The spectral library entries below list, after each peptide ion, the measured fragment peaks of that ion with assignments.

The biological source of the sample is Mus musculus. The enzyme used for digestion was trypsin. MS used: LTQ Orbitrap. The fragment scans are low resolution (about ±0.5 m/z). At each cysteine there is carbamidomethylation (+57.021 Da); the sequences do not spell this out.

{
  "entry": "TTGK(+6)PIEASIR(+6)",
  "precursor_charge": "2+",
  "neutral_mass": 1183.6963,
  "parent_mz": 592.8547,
  "ms2": [[192.27,6],[242.30,1],[271.16,3],[297.25,1],[332.26,4],[376.29,2],[381.26,1,"y3+"],[394.17,2],[396.26,2,"y7++"],[452.35,5,"y4+"],[463.21,3],[491.83,10,"y9++"],[498.05,4],[511.10,2],[519.64,3],[520.40,5],[521.39,2],[531.14,2],[538.36,1],[542.57,2],[544.35,3],[546.98,3],[547.92,1],[552.76,2],[555.81,9],[556.58,12],[557.40,2],[561.09,3],[561.78,17],[562.71,3],[566.04,3],[568.41,5],[569.33,2],[570.69,6],[571.88,2],[574.23,10],[575.10,8],[577.90,1],[580.47,4],[581.35,4,"y5+"],[582.80,11],[583.65,24,"precursor-H2O++"],[584.45,4],[694.45,2],[733.39,3,"b7+"],[790.49,5],[791.41,100,"y7+"],[792.41,7,"y7+ iso1"],[982.48,4,"y9+"]]
}
Probability correct: 0.99

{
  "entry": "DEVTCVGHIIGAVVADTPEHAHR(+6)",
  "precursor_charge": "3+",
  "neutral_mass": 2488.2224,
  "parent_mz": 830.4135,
  "ms2": [[427.38,46,"y7++ or b4-H2O+"],[526.32,20,"y4+"],[569.88,13,"y10++"],[613.13,13],[627.09,21,"b12++"],[655.55,13,"y5+"],[676.64,20,"b13++"],[682.60,10,"y19+++"],[683.40,11,"y13++"],[710.19,22],[716.31,54,"y20+++"],[735.68,15],[740.12,14,"y14++"],[749.22,34,"y21+++"],[750.14,10],[752.53,66,"y6+"],[753.59,20,"y6+ iso1"],[777.06,24],[786.26,12],[787.55,11],[791.97,17],[792.87,17],[796.74,10,"y15++"],[798.65,10],[800.17,16],[809.16,78],[812.51,18],[813.53,16],[816.76,100],[819.10,28,"b16++"],[821.90,32],[853.53,38,"y7+"],[854.66,17,"y7+ iso1"],[865.10,12,"y16++"],[869.62,16,"b17++"],[884.84,19],[893.56,60,"y17++"],[894.20,39],[943.62,10],[968.49,52,"y8+"],[969.46,16,"y8+ iso1"],[1011.36,11,"b9+"],[1014.74,11],[1023.27,27,"y19++"],[1024.16,11],[1039.61,33,"y9+"],[1040.58,16,"y9+ iso1"],[1051.53,15],[1064.99,17],[1073.48,45,"y20++"],[1074.29,47],[1086.95,13,"b21++"],[1123.54,22,"y21++"],[1124.50,14],[1125.56,14],[1138.67,18,"y10+"],[1139.67,12,"y10+ iso1"],[1155.48,30,"b22++"],[1156.16,10],[1252.62,18,"b12+"],[1253.71,21],[1351.75,12,"b13+"],[1352.68,12,"b13+ iso1"],[1637.82,17]]
}
Probability correct: 0.99

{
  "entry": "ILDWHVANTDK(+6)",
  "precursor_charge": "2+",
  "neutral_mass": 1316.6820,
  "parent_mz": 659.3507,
  "ms2": [[286.07,6],[295.20,3],[351.19,3,"y3-H2O+"],[354.12,6],[364.34,7],[371.14,5],[373.31,7],[381.79,3],[394.62,5],[399.08,9],[439.20,3],[442.48,3],[466.41,4],[478.14,3],[484.29,8],[488.09,5],[489.07,3],[496.24,9],[501.28,3],[512.07,6],[513.33,3],[514.40,16],[536.55,4],[537.91,5],[544.94,8],[546.62,12,"y9++"],[554.19,9,"y5+"],[555.43,6],[567.73,8],[568.42,27],[569.46,3],[574.50,5],[586.24,100],[587.40,6],[602.33,3],[602.97,16,"y10++"],[614.00,4],[615.39,13],[616.35,7],[622.48,7],[623.31,6],[634.36,3],[636.15,13,"y6-NH3+"],[637.00,3,"y6-NH3+ iso1"],[640.18,100],[641.25,29],[642.41,6],[646.45,4],[647.35,3],[649.64,13],[650.74,19],[764.42,8,"b6+"],[765.49,5],[790.30,12,"y7+"],[835.42,3,"b7+"],[959.59,3],[969.73,3],[976.38,3,"y8+"],[1050.53,3,"b9+"],[1089.35,8],[1091.42,9,"y9+"],[1092.48,4,"y9+ iso1"],[1166.25,6],[1172.73,4]]
}
Probability correct: 0.99